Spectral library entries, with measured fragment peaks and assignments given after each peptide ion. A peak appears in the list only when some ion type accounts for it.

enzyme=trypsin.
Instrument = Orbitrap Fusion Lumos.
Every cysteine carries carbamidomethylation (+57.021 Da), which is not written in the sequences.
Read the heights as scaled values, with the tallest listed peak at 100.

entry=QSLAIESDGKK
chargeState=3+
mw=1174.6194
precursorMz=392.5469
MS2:
* '101.071','12' (a1)
* '102.055','38' (imm. E)
* '129.102','90' (y1-H2O)
* '130.086','11' (y1-NH3)
* '147.113','22' (y1)
* '157.133','49' (internal LA-CO)
* '166.618','6' (y3²⁺)
* '173.128','20' (internal SL-CO)
* '185.128','16' (internal LA)
* '186.123','41' (internal GK)
* '188.102','3' (a2)
* '198.087','20' (b2-H2O)
* '199.071','9' (b2-NH3)
* '201.124','10' (internal SL)
* '203.066','3' (internal SD)
* '215.139','10' (internal IE-CO)
* '216.097','10' (b2)
* '243.133','7' (internal IE)
* '272.161','8' (internal SLA)
* '275.207','11' (y2)
* '301.150','7' (internal DGK)
* '311.171','28' (b3-H2O)
* '312.152','22' (b3-NH3)
* '329.182','17' (b3)
* '332.228','53' (y3)
* '382.205','100' (b4-H2O)
* '400.217','20' (b4)
* '447.256','25' (y4)
* '495.292','18' (b5-H2O)
* '516.275','5' (y5-H2O)
* '534.288','82' (y5)
* '645.318','64' (y6-H2O)
* '663.330','84' (y6)
* '776.413','27' (y7)
* '847.457','9' (y8)
END
Reliability: 99%

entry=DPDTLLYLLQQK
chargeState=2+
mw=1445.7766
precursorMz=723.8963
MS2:
* '101.071','9' (imm. Q)
* '129.102','18' (y1-H2O)
* '130.086','10' (y1-NH3)
* '147.112','12' (y1)
* '185.092','42' (a2)
* '187.143','7' (internal TL-CO)
* '213.087','53' (b2)
* '215.139','6' (internal TL)
* '217.081','14' (internal DT)
* '242.149','11' (internal LQ)
* '249.160','6' (internal LY-CO)
* '257.124','10' (internal QQ)
* '257.161','16' (y2-H2O)
* '258.143','25' (y2-NH3)
* '275.169','24' (y2)
* '277.154','30' (internal LY)
* '296.123','20' (internal PDT-H2O)
* '310.104','14' (b3-H2O)
* '314.134','22' (internal PDT)
* '328.112','43' (b3)
* '355.235','9' (internal LLQ)
* '385.218','32' (y3-H2O)
* '386.201','36' (y3-NH3)
* '390.239','36' (internal LLY)
* '401.168','9' (a4)
* '403.228','24' (y3)
* '411.149','71' (b4-H2O)
* '427.217','12' (internal PDTL)
* '429.160','60' (b4)
* '499.290','6' (y4-NH3)
* '503.322','13' (internal LLYL)
* '514.252','13' (a5)
* '516.314','60' (y4)
* '524.233','35' (b5-H2O)
* '542.246','23' (b5)
* '629.395','41' (y5)
* '655.332','21' (b6)
* '775.427','6' (y6-NH3)
* '792.457','92' (y6)
* '818.387','10' (b7)
* '905.542','100' (y7)
* '1018.625','45' (y8)
* '1234.699','15' (y10)
END
Reliability: 99%

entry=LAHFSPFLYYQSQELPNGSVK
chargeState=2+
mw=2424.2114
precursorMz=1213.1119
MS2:
* '110.071','36' (imm. H)
* '120.081','10' (imm. F)
* '130.086','5' (y1-NH3)
* '136.075','5' (imm. Y)
* '209.102','9' (internal AH)
* '257.138','12' (internal HF-CO)
* '285.134','17' (internal HF)
* '304.178','6' (b3-H2O)
* '322.186','87' (b3)
* '372.167','8' (internal HFS)
* '390.234','11' (y4)
* '441.261','15' (a4)
* '469.256','26' (b4)
* '504.274','9' (y5)
* '521.269','12' (y10-NH3²⁺)
* '528.293','14' (a5)
* '538.279','20' (b5-H2O)
* '556.285','37' (b5)
* '584.304','8' (y6-NH3)
* '601.328','100' (y6)
* '714.416','22' (y7)
* '800.404','8' (b7)
* '885.500','7' (a8)
* '913.499','16' (b8)
* '971.523','7' (y9)
* '1058.544','15' (y10)
* '1076.554','15' (b9)
* '1121.044','13' (y19²⁺)
* '1186.602','7' (y11)
* '1204.577','7' (precursor-NH3²⁺)
* '1239.634','7' (b10)
* '1367.660','9' (b11)
* '1512.739','15' (y13)
* '1824.901','11' (b15)
* '1869.931','30' (y16)
* '1956.944','10' (y17)
END
Reliability: 99%

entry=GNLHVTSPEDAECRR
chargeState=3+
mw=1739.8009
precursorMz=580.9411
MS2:
* '110.071','21' (imm. H)
* '155.045','3' (b2-NH3)
* '172.072','13' (b2)
* '175.118','9' (y1)
* '209.139','8' (internal HV-CO)
* '223.155','2' (internal LH-CO)
* '227.103','2' (internal PE)
* '237.135','7' (internal HV)
* '246.128','7' (y3²⁺)
* '251.149','4' (internal LH)
* '342.128','2' (internal PED)
* '394.218','11' (a4)
* '403.681','8' (y6²⁺)
* '405.188','2' (b4-NH3)
* '422.214','11' (b4)
* '474.222','2' (y3-NH3)
* '491.252','2' (y3)
* '493.285','3' (a5)
* '521.286','6' (b5)
* '651.294','7' (y11-H2O²⁺)
* '674.304','2' (y5-NH3)
* '691.330','31' (y5)
* '709.358','3' (b7)
* '720.325','2' (y12-NH3²⁺)
* '785.380','6' (y13²⁺)
* '789.329','2' (y6-NH3)
* '1015.428','15' (y8-NH3)
* '1032.450','13' (y8)
* '1119.480','18' (y9)
* '1202.515','6' (y10-H2O)
* '1220.530','94' (y10)
* '1319.597','100' (y11)
* '1438.649','5' (y12-H2O)
* '1456.656','88' (y12)
* '1569.744','4' (y13)
END
Reliability: 99%

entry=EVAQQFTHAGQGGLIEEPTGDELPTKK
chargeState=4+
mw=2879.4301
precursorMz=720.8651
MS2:
* '101.071','4' (imm. Q)
* '102.055','8' (a1)
* '129.102','4' (y1-H2O)
* '171.113','3' (internal VA)
* '199.107','4' (internal PT)
* '200.103','9' (internal AQ)
* '201.123','30' (a2)
* '211.107','4' (b2-H2O)
* '229.118','7' (b2)
* '241.081','3' (internal EE-H2O)
* '243.133','6' (internal IE)
* '259.091','5' (internal EE)
* '282.144','7' (b3-H2O)
* '299.172','3' (internal VAQ)
* '327.202','7' (internal PTK)
* '371.156','3' (internal PTGD)
* '410.201','3' (b4-H2O)
* '455.296','3' (y4-H2O)
* '473.307','26' (y4)
* '586.391','6' (y5)
* '613.282','5' (internal PTGDEL)
* '685.330','3' (b6-H2O)
* '715.437','7' (y6)
* '830.465','4' (y7)
* '887.481','18' (y8)
* '970.498','4' (y19²⁺)
* '988.529','16' (y9)
* '997.490','2' (b19²⁺)
* '1067.577','3' (y10-H2O)
* '1085.582','100' (y10)
* '1179.559','6' (b11-H2O)
* '1214.623','10' (y11)
* '1293.591','6' (b13-H2O)
* '1311.608','11' (b13)
* '1325.653','8' (y12-H2O)
* '1343.668','15' (y12)
* '1406.675','2' (b14-H2O)
* '1456.748','5' (y13)
END
Reliability: 99%